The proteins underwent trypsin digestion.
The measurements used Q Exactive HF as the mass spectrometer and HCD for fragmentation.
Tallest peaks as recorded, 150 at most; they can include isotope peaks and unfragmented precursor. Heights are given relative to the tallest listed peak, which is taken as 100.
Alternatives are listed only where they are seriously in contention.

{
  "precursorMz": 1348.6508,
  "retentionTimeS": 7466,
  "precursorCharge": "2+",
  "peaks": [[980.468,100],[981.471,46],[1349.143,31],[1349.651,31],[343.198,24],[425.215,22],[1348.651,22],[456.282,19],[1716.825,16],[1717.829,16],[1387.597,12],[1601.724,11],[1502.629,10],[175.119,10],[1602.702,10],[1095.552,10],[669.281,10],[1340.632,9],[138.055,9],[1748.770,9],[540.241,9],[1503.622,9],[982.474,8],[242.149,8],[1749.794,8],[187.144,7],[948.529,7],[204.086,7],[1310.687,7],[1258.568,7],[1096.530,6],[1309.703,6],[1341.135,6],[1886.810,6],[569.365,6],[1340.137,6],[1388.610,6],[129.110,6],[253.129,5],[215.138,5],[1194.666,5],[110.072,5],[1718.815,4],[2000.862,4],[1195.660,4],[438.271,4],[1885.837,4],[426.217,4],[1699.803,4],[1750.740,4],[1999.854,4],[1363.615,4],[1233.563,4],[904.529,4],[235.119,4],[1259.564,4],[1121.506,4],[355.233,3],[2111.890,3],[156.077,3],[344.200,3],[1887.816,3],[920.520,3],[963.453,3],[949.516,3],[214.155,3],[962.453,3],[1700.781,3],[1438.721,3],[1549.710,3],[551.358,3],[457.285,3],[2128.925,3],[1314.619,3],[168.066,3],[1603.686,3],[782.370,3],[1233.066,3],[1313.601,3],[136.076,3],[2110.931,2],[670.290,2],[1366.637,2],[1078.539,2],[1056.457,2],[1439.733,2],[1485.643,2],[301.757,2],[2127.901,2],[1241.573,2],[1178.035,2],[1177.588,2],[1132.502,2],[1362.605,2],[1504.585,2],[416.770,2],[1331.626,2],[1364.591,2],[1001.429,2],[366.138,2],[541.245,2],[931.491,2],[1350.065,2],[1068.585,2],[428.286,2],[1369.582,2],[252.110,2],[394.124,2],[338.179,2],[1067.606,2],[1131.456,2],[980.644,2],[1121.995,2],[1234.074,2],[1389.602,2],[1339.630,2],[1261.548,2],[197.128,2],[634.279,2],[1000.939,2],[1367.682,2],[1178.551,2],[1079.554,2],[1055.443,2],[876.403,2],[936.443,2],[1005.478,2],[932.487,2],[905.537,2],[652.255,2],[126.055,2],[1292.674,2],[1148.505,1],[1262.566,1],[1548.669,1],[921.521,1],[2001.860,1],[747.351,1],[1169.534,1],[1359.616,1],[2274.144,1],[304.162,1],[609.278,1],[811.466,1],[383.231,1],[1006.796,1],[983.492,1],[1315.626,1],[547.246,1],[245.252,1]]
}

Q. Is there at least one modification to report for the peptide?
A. No, nothing to report.

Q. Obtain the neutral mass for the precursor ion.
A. A neutral mass of 2695.287 Da follows from (m/z − 1.00728) × 2.

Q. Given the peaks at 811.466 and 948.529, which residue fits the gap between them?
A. The residue mass of histidine (H) is 137.059, which matches the gap of 137.063.

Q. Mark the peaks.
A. 175.119: y1; 338.179: y2; 425.215: y3; 540.241: y4; 669.281: y5; 782.370: y6; 980.468: y8; 1258.568: y10; 1387.597: y11; 1502.629: y12; 1601.724: y13; 1748.770: y14; 1885.837: y15; 1999.854: y16; 2127.901: y17; 1241.573: y20^2+; 215.138: b2; 343.198: b3; 456.282: b4; 569.365: b5; 811.466: b7; 948.529: b8; 1194.666: b10; 1309.703: b11; 1438.721: b12; 1716.825: b14; 652.255: y5-NH3; 962.453: y8-H2O; 963.453: y8-NH3; 1369.582: y11-H2O; 2110.931: y17-NH3; 1055.443: y17-H2O^2+; 1233.066: y20-NH3^2+; 197.128: b2-H2O; 438.271: b4-H2O; 551.358: b5-H2O; 931.491: b8-NH3; 1292.674: b11-NH3; 1699.803: b14-NH3; 187.144: a2; 428.286: a4; 1339.630: parent-H2O^2+; 1340.137: parent-NH3^2+; 1348.651: parent^2+; 214.155: internal-IQ-CO; 242.149: internal-IQ; 252.110: internal-NH; 355.233: internal-IQL; 110.072: immonium H; 136.076: immonium Y; 344.200: b3 M+1; 426.217: y3 M+1; 457.285: b4 M+1; 541.245: y4 M+1; 670.290: y5 M+1; 932.487: b8-NH3 M+1; 981.471: y8 M+1; 982.474: y8 M+2; 1195.660: b10 M+1; 1233.563: y20-NH3^2+ M+1; 1234.074: y20-NH3^2+ M+2; 1259.564: y10 M+1; 1340.632: parent-NH3^2+ M+1; 1341.135: parent-NH3^2+ M+2; 1349.143: parent^2+ M+1; 1349.651: parent^2+ M+2; 1388.610: y11 M+1; 1389.602: y11 M+2; 1439.733: b12 M+1; 1503.622: y12 M+1; 1717.829: b14 M+1; 2000.862: y16 M+1; 2001.860: y16 M+2

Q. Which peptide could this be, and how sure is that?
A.
  TIQLIQNHFVDEYDPTIEDSYR (prob. 99%)